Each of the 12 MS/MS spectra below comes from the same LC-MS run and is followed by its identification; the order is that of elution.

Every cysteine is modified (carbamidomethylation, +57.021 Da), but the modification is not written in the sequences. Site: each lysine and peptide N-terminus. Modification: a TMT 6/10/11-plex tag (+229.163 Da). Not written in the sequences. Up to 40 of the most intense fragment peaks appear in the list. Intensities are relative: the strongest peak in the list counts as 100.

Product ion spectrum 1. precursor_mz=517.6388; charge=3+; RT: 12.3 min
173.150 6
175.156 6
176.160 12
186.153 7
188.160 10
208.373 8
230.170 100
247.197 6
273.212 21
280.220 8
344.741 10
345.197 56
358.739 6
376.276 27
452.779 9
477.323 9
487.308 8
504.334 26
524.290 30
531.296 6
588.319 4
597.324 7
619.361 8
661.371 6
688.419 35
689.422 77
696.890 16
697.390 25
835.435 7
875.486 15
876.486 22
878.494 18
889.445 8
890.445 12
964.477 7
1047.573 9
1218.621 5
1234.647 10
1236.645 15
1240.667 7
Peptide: KESEDQK (prob. 0.99)
Cleavages seen: 5 of 6 | Residues the ladder does not order: S3-E4
Fragment ions: 230.170 (intact tag) | 524.290 (b5^2+) | 376.276 (y1) | 504.334 (y2) | 1047.573 (b5) | 487.308 (y2-NH3) | 619.361 (y3) | 964.477 (y6) | 835.435 (y5) | 358.739 (b2^2+) | 588.319 (b6^2+)

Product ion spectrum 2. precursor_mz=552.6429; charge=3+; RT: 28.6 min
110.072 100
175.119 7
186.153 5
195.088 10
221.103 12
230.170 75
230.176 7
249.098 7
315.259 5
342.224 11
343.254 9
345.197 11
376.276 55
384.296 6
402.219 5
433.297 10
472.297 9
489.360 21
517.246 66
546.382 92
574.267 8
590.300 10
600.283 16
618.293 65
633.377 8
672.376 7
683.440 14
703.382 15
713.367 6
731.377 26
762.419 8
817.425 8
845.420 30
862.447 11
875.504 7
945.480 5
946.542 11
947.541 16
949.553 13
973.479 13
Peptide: DGDTLNQHGIK (prob. 0.99)
Cleavages seen: 10 of 10 | Residues the ladder does not order: none
Fragment ions: 110.072 (immonium H) | 546.382 (y3) | 230.170 (intact tag) | 517.246 (b3) | 618.293 (b4) | 376.276 (y1) | 845.420 (b6) | 731.377 (b5) | 489.360 (y2) | 600.283 (b4-H2O) | 703.382 (a5) | 683.440 (y4) | 973.479 (b7) | 342.224 (y4^2+) | 345.197 (b1) | 590.300 (a4) | 195.088 (HG internal) | 817.425 (a6) | 713.367 (b5-H2O) | 402.219 (b2) | 945.480 (a7)

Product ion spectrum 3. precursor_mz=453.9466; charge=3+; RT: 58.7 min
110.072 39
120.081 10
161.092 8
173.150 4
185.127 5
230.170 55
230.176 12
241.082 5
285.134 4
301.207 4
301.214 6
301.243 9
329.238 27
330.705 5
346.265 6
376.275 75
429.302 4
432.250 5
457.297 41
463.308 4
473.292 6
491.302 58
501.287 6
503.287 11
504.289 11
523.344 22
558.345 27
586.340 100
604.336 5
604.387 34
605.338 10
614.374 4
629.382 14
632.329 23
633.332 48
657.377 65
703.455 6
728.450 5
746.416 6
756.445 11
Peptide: VQEAVLDK (prob. 0.99)
Cleavages seen: 7 of 7 | Residues the ladder does not order: none
Fragment ions: 586.340 (b3) | 376.275 (y1) | 657.377 (b4) | 491.302 (y2) | 230.170 (intact tag) | 457.297 (b2) | 604.387 (y3) | 329.238 (b1) | 558.345 (a3) | 629.382 (a4) | 756.445 (b5) | 301.243 (a1) | 473.292 (y2-H2O) | 703.455 (y4) | 728.450 (a5) | 429.302 (a2)

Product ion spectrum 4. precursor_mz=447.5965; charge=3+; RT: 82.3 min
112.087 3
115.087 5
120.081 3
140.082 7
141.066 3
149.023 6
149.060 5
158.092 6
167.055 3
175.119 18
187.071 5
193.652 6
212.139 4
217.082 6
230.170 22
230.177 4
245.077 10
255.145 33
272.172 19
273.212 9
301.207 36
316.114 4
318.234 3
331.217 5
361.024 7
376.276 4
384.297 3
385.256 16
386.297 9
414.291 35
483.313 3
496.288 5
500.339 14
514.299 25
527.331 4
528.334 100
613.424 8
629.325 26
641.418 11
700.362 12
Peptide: AINIADELPR (prob. 0.99)
Cleavages seen: 9 of 9 | Residues the ladder does not order: none
Fragment ions: 528.334 (b3) | 301.207 (b1) | 414.291 (b2) | 255.145 (y2-NH3) | 629.325 (y5) | 514.299 (y4) | 230.170 (intact tag) | 272.172 (y2) | 175.119 (y1) | 385.256 (y3) | 500.339 (a3) | 700.362 (y6) | 641.418 (b4) | 245.077 (DE internal) | 273.212 (a1) | 386.297 (a2) | 613.424 (a4) | 158.092 (y1-NH3) | 217.082 (DE-CO internal) | 187.071 (AD internal) | 496.288 (y4-H2O) | 316.114 (ADE internal) | 112.087 (immonium R-NH3)

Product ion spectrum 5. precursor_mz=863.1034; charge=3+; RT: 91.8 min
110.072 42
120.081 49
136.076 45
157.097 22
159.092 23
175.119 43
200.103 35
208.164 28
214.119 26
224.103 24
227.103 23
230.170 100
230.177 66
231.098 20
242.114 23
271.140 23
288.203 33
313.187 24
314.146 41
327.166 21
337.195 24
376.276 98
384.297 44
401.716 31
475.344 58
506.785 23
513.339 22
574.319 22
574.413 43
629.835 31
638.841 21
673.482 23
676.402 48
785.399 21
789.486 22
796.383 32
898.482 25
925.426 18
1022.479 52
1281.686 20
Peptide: ATRDELPYTFAAPESYEELR (prob. 0.90)
Cleavages seen: 9 of 19 | Residues the ladder does not order: A1-D4, L6-P7, Y8-T9, F10-A12, S15-E18
Fragment ions: 230.170 (intact tag) | 1022.479 (y8) | 120.081 (immonium F) | 136.076 (immonium Y) | 175.119 (y1) | 288.203 (y2) | 796.383 (y6) | 401.716 (b5^2+) | 629.835 (b9-H2O^2+) | 898.482 (b6-NH3) | 337.195 (b4^2+) | 506.785 (b7^2+) | 785.399 (b5-NH3) | 638.841 (b9^2+) | 925.426 (y7)

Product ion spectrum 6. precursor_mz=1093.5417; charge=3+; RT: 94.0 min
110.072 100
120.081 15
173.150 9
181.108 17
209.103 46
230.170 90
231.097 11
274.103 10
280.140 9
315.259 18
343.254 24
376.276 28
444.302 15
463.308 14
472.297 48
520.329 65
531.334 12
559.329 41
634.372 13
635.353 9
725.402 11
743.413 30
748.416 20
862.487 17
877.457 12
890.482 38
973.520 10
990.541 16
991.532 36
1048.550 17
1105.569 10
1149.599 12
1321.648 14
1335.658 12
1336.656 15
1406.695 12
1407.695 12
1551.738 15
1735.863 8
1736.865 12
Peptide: LESPSFTGTGDTEIAHATEDLENNGSK (prob. 0.99)
Cleavages seen: 21 of 26 | Residues the ladder does not order: P4-S5, G10-D11, T12-E13, I14-A15, T18-E19
Fragment ions: 110.072 (immonium H) | 230.170 (intact tag) | 520.329 (y3) | 472.297 (b2) | 209.103 (AH internal) | 559.329 (b3) | 890.482 (b6) | 991.532 (b7) | 743.413 (b5) | 376.276 (y1) | 343.254 (b1) | 748.416 (y5) | 315.259 (a1) | 862.487 (a6) | 181.108 (AH-CO internal) | 1048.550 (b8) | 990.541 (y7) | 120.081 (immonium F) | 1551.738 (b13) | 1336.656 (y10 M+1) | 444.302 (a2) | 463.308 (y2) | 1321.648 (b11) | 634.372 (y4) | 1149.599 (b9) | 1407.695 (y11 M+1) | 877.457 (y6) | 1335.658 (y10) | 531.334 (a3) | 1406.695 (y11) | 1736.865 (b15 M+1) | 725.402 (b5-H2O) | 231.097 (TE internal) | 973.520 (b7-H2O) | 274.103 (TGD internal) | 1105.569 (y8) | 280.140 (AHA internal) | 1735.863 (b15)

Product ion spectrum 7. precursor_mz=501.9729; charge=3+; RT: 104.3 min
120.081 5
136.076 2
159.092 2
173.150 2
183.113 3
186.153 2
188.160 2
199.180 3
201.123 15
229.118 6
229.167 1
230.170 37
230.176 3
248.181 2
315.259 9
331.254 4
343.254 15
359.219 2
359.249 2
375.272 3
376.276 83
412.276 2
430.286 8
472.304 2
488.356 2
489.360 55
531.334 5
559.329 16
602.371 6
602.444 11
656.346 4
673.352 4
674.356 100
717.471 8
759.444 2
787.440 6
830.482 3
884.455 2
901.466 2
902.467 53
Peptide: LSEDIDLLK (prob. 0.99)
Cleavages seen: 8 of 8 | Residues the ladder does not order: none
Fragment ions: 674.356 (b4) | 376.276 (y1) | 489.360 (y2) | 902.467 (b6) | 230.170 (intact tag) | 559.329 (b3) | 201.123 (DI-CO internal) | 343.254 (b1) | 602.444 (y3) | 315.259 (a1) | 430.286 (b2) | 717.471 (y4) | 229.118 (DI internal) | 787.440 (b5) | 531.334 (a3) | 656.346 (b4-H2O) | 359.249 (y1-NH3) | 412.276 (b2-H2O) | 759.444 (a5) | 884.455 (b6-H2O)

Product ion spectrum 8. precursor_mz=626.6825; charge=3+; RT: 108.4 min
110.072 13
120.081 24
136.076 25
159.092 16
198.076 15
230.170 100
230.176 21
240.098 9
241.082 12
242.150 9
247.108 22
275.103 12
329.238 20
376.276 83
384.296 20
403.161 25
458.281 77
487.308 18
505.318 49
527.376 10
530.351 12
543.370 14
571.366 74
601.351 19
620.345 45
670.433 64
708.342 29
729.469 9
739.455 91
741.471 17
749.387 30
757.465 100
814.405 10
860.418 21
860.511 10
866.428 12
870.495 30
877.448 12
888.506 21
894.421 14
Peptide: VEIVSMLQEDEK (prob. 0.99)
Cleavages seen: 11 of 11 | Residues the ladder does not order: none
Fragment ions: 757.465 (b5) | 230.170 (intact tag) | 739.455 (b5-H2O) | 376.276 (y1) | 458.281 (b2) | 571.366 (b3) | 670.433 (b4) | 505.318 (y2) | 620.345 (y3) | 749.387 (y4) | 870.495 (b6-H2O) | 860.418 (y5-NH3) | 888.506 (b6) | 329.238 (b1) | 487.308 (y2-H2O) | 543.370 (a3) | 877.448 (y5) | 860.511 (a6) | 242.150 (LQ internal) | 729.469 (a5)

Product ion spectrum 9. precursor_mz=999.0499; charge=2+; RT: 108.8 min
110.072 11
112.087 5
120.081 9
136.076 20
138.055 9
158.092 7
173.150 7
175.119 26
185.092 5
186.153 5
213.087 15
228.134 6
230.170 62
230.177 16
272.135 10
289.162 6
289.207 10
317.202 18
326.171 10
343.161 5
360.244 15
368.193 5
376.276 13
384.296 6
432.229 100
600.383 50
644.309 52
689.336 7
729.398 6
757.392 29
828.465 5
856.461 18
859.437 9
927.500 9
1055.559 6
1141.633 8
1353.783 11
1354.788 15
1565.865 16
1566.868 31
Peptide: SDPDLVAQNIDVVLNR (prob. 0.99)
Cleavages seen: 10 of 15 | Residues the ladder does not order: P3-D4, N9-D11, V12-L14
Fragment ions: 432.229 (b2) | 230.170 (intact tag) | 644.309 (b4) | 600.383 (y5) | 757.392 (b5) | 175.119 (y1) | 317.202 (b1) | 856.461 (b6) | 1565.865 (y14) | 213.087 (DP internal) | 1354.788 (y12 M+1) | 1353.783 (y12) | 289.207 (a1) | 272.135 (y2-NH3) | 326.171 (PDL internal) | 927.500 (b7) | 1141.633 (y10) | 158.092 (y1-NH3) | 729.398 (a5) | 228.134 (NI internal) | 289.162 (y2) | 1055.559 (b8) | 185.092 (DP-CO internal) | 112.087 (immonium R-NH3) | 828.465 (a6) | 343.161 (NID internal)

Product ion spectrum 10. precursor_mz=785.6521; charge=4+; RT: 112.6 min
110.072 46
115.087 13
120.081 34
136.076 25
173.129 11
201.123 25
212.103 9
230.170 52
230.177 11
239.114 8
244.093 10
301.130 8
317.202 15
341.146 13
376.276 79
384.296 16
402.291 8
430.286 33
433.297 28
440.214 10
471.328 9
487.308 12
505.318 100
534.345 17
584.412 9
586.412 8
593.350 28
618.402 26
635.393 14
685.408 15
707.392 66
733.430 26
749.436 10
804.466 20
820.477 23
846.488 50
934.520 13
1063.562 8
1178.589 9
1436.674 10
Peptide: SIYNLNEDEELTHYGQSLADIEK (prob. 0.99)
Cleavages seen: 14 of 22 | Residues the ladder does not order: L11-L18
Fragment ions: 505.318 (y2) | 376.276 (y1) | 707.392 (b4) | 230.170 (intact tag) | 110.072 (immonium H) | 430.286 (b2) | 593.350 (b3) | 733.430 (y4) | 618.402 (y3) | 136.076 (immonium Y) | 201.123 (SL internal) | 820.477 (b5) | 804.466 (y5) | 317.202 (b1) | 934.520 (b6) | 487.308 (y2-H2O) | 173.129 (SL-CO internal) | 1436.674 (b10) | 244.093 (NE internal) | 1178.589 (b8) | 402.291 (a2) | 239.114 (TH internal) | 301.130 (HY internal) | 1063.562 (b7)

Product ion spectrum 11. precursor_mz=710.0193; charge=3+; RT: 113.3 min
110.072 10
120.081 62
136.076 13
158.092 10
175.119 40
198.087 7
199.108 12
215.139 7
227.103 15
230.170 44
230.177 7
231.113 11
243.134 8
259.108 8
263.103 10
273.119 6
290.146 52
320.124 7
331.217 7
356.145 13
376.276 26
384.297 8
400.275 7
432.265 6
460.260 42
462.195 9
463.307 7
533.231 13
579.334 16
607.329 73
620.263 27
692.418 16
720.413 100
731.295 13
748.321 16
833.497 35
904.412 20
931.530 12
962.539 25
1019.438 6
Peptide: TEFLIEFDGVQSAGDDR (prob. 0.99)
Cleavages seen: 14 of 16 | Residues the ladder does not order: G9-V10, G14-D15
Fragment ions: 720.413 (b4) | 607.329 (b3) | 120.081 (immonium F) | 290.146 (y2) | 230.170 (intact tag) | 460.260 (b2) | 175.119 (y1) | 833.497 (b5) | 620.263 (y6) | 962.539 (b6) | 904.412 (y9) | 692.418 (a4) | 748.321 (y7) | 579.334 (a3) | 731.295 (y7-NH3) | 533.231 (y5) | 263.103 (FD internal) | 158.092 (y1-NH3) | 462.195 (y4) | 243.134 (IE internal) | 331.217 (b1) | 320.124 (FDG internal) | 215.139 (IE-CO internal) | 1019.438 (y10) | 273.119 (y2-NH3) | 432.265 (a2)

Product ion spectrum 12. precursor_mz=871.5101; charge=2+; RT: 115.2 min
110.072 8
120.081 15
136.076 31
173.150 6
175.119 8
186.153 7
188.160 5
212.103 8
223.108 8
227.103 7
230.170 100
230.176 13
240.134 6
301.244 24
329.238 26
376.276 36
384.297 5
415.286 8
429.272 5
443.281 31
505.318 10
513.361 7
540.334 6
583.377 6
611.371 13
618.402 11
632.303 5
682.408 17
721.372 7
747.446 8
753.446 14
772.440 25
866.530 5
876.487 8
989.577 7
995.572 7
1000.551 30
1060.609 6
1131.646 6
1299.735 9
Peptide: VNPAAALEELEK (prob. 0.99)
Cleavages seen: 11 of 11 | Residues the ladder does not order: none
Fragment ions: 230.170 (intact tag) | 376.276 (y1) | 443.281 (b2) | 329.238 (b1) | 301.244 (a1) | 682.408 (b5) | 753.446 (b6) | 611.371 (b4) | 618.402 (y3) | 505.318 (y2) | 1299.735 (y10) | 212.103 (NP internal) | 747.446 (y4) | 876.487 (y5) | 415.286 (a2) | 995.572 (b8) | 989.577 (y6) | 540.334 (b3) | 240.134 (PAA internal) | 1060.609 (y7) | 1131.646 (y8) | 583.377 (a4) | 866.530 (b7)

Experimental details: The biological source of the sample is Homo sapiens. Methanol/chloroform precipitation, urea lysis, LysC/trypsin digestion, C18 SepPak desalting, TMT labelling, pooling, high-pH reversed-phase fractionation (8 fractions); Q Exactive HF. Recorded for this sample: run type: fraction series; material: cells; fraction: 3. Proteins were subjected to digestion with trypsin. Setup: Q Exactive HF, HCD.